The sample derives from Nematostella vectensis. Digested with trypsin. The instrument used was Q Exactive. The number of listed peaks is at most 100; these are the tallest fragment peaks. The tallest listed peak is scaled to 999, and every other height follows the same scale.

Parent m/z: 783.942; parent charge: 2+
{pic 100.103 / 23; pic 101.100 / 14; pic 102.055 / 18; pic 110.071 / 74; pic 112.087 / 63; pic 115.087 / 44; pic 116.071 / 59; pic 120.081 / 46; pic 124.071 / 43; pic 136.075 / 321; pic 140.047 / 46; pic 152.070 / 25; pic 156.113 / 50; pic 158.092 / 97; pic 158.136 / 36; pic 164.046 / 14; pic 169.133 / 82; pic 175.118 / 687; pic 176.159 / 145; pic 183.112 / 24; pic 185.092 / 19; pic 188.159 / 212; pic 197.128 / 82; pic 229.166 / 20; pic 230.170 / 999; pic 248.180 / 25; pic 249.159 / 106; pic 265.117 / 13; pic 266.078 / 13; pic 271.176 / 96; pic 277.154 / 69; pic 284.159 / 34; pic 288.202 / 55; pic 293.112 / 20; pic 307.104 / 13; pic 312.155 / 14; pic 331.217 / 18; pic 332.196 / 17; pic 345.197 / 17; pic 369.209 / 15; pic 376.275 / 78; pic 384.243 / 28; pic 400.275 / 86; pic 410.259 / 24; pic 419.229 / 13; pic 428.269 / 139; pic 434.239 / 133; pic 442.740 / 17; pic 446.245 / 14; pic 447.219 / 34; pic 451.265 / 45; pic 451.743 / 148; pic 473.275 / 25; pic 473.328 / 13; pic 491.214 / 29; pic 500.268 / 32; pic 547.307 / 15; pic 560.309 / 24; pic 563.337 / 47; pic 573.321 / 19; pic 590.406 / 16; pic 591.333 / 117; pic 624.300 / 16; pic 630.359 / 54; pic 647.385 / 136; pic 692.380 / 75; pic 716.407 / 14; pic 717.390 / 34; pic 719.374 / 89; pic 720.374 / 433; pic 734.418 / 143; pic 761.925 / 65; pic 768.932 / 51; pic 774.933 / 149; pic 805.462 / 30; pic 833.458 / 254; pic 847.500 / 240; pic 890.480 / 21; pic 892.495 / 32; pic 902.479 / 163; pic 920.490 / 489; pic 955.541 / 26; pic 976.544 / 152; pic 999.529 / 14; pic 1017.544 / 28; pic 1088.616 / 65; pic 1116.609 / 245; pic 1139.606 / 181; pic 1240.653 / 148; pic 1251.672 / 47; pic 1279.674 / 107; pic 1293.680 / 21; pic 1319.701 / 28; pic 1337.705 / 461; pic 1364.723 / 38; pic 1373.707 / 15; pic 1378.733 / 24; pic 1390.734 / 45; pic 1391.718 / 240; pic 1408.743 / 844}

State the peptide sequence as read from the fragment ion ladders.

Precursor (2+) at m/z 783.942: neutral mass 1565.869 Da.

Beginning at water plus a proton (19.018), read the y ions from the C-terminus:
y1 175.118: +156.100 = R
y2 288.202: +113.084 = L/I
y3 451.265: +163.063 = Y
y5 647.385: +196.120 = a gap (could be P + V, in either order)
y6 734.418: +87.033 = S
y7 847.500: +113.082 = L/I
y8 976.544: +129.044 = E
y9 1139.606: +163.062 = Y
y10 1240.653: +101.047 = T
Delta (MH+ - last y): 326.22 = P with the terminal +229.16

b ladder from the N-terminus, baseline proton = 1.007:
b2 428.269: +427.262 = a gap (could be P + T, after taking off the terminal +229.16, in either order)
b3 591.333: +163.064 = Y
b4 720.374: +129.041 = E
b5 833.458: +113.084 = L/I
b6 920.490: +87.032 = S
b7 1017.544: +97.054 = P
b8 1116.609: +99.065 = V
b9 1279.674: +163.065 = Y
From the final b ion to the whole peptide (MH+ minus water): 269.19 = a gap (could be L/I + R, in either order)

The spectrum matches [TMT6plex]-PTYEISPVYLR, whose calculated mass is 1565.866 Da. The ladders do not distinguish L from I.

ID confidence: 99%
Peak identities:
* 230.170 = intact tag
* 175.118 = y1
* 920.490 = b6
* 720.374 = b4
* 136.075 = Imm-Y
* 833.458 = b5
* 1116.609 = b8
* 847.500 = y7
* 1139.606 = y9
* 902.479 = b6-H2O
* 976.544 = y8
* 774.933 = parent-H2O^2
* 1240.653 = y10
* 734.418 = y6
* 428.269 = b2
* 647.385 = y5
* 434.239 = y3-NH3
* 591.333 = b3
* 1279.674 = b9
* 249.159 = internal YL-CO
* 158.092 = y1-NH3
* 271.176 = y2-NH3
* 400.275 = a2
* 169.133 = internal PV-CO
* 197.128 = internal PV
* 692.380 = a4
* 277.154 = internal YL
* 1088.616 = a8
* 112.087 = Imm-R-NH3
* 288.202 = y2
* 630.359 = y5-NH3
* 563.337 = a3
* 1251.672 = a9
* 451.265 = y3
* 717.390 = y6-NH3
* 447.219 = internal SPVY
* 284.159 = internal SPV
* 892.495 = a6
* 805.462 = a5
* 1017.544 = b7
* 473.275 = internal PVYL
* 410.259 = b2-H2O
* 293.112 = internal YE
* 573.321 = b3-H2O
* 185.092 = internal SP
* 102.055 = Imm-E
* 716.407 = y6-H2O
* 999.529 = b7-H2O
* 265.117 = internal TY